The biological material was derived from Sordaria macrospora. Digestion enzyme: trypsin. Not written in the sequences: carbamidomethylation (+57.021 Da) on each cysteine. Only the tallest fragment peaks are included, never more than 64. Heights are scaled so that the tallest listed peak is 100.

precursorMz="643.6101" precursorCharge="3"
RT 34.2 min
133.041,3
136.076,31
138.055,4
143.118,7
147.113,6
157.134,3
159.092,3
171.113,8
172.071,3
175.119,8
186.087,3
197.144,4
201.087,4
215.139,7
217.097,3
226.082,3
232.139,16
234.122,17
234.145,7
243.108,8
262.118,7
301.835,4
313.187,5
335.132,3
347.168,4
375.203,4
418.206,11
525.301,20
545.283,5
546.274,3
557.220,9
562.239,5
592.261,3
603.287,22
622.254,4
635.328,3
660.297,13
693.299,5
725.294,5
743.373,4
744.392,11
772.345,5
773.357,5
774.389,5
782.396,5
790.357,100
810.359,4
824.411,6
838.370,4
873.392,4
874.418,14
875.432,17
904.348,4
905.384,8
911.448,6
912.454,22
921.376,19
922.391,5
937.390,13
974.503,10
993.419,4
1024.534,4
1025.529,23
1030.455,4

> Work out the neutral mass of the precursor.
First m/z − 1.00728, then × 3: 1927.808 Da.

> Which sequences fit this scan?
IGGCSFGNQAM(+15.99)PTNEDSK, probability 0.99

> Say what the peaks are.
147.113 -> y1+; 234.145 -> y2+; 592.261 -> y5+; 693.299 -> y6+; 790.357 -> y7+; 937.390 -> y8+; 171.113 -> b2+; 622.254 -> b6+; 921.376 -> b9+; 772.345 -> y7-H2O+; 873.392 -> y8-CH4SO+; 904.348 -> b9-NH3+; 143.118 -> a2+; 557.220 -> PTNED internal
Probably mixed in: NFIEEQPPSPK, charge 2, m/z 643.32; its peaks: 262.118 -> b2+; 375.203 -> b3+; 525.301 -> y5+; 911.448 -> y8+; 1024.534 -> y9+